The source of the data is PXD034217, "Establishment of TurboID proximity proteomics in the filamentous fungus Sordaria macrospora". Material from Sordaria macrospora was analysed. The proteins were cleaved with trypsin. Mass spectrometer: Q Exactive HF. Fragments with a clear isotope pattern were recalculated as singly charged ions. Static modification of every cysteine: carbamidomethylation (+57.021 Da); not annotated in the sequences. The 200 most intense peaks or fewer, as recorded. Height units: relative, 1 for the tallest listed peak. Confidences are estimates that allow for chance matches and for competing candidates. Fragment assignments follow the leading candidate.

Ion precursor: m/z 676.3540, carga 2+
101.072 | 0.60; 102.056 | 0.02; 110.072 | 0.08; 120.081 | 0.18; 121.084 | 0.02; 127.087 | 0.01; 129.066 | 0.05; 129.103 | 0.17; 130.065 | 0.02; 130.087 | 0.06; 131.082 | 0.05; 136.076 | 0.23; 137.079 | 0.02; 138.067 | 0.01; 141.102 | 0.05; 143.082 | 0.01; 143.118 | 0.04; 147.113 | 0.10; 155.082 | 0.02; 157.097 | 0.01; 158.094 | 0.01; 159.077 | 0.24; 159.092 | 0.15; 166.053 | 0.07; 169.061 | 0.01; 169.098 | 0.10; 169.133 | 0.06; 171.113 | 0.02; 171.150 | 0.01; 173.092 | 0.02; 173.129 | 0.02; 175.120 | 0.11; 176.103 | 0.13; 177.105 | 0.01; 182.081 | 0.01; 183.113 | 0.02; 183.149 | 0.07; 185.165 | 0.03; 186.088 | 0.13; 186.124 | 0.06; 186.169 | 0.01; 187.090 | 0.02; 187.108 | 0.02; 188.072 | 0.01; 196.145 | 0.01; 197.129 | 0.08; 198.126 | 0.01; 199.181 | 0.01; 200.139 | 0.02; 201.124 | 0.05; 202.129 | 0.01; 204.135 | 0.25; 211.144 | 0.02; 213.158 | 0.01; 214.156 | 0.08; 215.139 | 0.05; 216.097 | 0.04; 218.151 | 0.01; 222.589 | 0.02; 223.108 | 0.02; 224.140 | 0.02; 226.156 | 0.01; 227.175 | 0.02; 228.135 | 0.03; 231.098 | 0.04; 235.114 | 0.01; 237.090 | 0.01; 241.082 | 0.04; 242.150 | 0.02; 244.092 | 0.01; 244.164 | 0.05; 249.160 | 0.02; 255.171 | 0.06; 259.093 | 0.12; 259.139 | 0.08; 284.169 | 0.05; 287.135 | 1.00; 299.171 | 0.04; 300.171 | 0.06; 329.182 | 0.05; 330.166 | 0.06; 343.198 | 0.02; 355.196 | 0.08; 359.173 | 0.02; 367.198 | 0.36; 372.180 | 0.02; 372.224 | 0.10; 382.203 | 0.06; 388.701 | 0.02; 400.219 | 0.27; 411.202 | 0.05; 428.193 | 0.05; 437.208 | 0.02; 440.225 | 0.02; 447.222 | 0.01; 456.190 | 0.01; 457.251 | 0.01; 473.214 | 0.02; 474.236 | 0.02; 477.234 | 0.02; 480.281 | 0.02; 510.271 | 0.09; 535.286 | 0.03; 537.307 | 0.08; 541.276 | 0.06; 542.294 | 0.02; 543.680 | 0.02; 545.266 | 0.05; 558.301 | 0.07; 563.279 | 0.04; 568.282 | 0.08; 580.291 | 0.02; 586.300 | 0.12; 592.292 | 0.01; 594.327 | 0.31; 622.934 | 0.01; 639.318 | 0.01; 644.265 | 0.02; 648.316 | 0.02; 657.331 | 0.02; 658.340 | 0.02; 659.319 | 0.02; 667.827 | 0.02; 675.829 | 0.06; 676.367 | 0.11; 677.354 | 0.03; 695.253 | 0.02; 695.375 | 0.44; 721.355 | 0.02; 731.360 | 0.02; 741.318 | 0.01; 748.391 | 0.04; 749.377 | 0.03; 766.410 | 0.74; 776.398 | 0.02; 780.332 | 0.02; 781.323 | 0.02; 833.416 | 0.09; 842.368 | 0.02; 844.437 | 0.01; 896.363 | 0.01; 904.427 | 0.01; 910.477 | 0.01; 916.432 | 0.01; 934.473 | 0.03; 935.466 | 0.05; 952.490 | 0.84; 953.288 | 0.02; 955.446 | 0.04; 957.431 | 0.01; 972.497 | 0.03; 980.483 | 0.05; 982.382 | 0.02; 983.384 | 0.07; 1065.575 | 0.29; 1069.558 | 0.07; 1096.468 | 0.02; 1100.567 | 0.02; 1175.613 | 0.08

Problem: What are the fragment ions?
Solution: y1 at 147.113, y2 at 204.135, y3 at 367.198, y4 at 480.281, y5 at 537.307, y6 at 594.327, y7 at 695.375, y8 at 766.410, y9 at 952.490, y10 at 1065.575, b2 at 159.077, b3 at 287.135, b4 at 400.219, b5 at 586.300, b6 at 657.331, y1-H2O at 129.103, y1-NH3 at 130.087, y2-H2O at 186.124, y2-NH3 at 187.108, y8-NH3 at 749.377, y9-H2O at 934.473, y9-NH3 at 935.466, y11-H2O at 1175.613, a2 at 131.082, a3 at 259.139, a4 at 372.224, a5 at 558.301, internal-GL-CO at 143.118, internal-AT-H2O at 155.082, internal-GQ-CO at 158.094, internal-GL at 171.113, internal-AT at 173.092, internal-GQ at 186.088, internal-QL-CO at 214.156, internal-TGG at 216.097, internal-GGL at 228.135, internal-QL at 242.150, internal-GQL at 299.171, internal-LW at 300.171, internal-TGGL at 329.182, internal-WAT at 359.173, imm(Q) at 101.072, imm(Y) at 136.076, imm(W) at 159.092, imm(Y) M+1 at 137.079, internal-GQ M+1 at 187.090

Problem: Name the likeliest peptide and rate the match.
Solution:
1. TGQLWATGGLYGK, 0.99